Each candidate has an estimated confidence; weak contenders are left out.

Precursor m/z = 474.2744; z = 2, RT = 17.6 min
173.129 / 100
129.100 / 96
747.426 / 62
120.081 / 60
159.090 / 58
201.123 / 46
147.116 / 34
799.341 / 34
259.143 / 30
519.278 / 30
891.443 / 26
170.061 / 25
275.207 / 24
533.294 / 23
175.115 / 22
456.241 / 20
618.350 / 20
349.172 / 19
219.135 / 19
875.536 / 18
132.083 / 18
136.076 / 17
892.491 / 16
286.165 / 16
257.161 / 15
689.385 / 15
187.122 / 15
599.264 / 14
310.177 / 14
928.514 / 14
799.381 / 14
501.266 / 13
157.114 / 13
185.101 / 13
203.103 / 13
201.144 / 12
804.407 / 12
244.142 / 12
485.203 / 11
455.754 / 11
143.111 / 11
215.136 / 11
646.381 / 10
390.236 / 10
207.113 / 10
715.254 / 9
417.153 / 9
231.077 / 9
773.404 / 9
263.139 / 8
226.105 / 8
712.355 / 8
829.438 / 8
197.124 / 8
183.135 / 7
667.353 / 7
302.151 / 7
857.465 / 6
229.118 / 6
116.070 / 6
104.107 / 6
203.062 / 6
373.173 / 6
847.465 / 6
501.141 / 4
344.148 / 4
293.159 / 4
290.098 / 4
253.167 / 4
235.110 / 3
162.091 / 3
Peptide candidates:
1. TVTLAISDK (confidence 0.95)
Monoisotopic mass: 946.5335 Da; Precursor mass error: +0.8 ppm; Intensity explained: 21%; Cleavages seen: 4 of 8; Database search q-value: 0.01; Neutral mass: 946.534 Da
Identified fragments:
- 173.129: a2
- 201.123: b2
- 349.172: y3
- 533.294: y5
- 646.381: y6
- 747.426: y7
Probably mixed in: WDDISDAVEDKK (3+, m/z 474.22): y2 275.207, y3 390.236, y4 519.278, y5 618.350, y6 689.385, y7 804.407, y8 891.443

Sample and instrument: Proteins were digested with trypsin.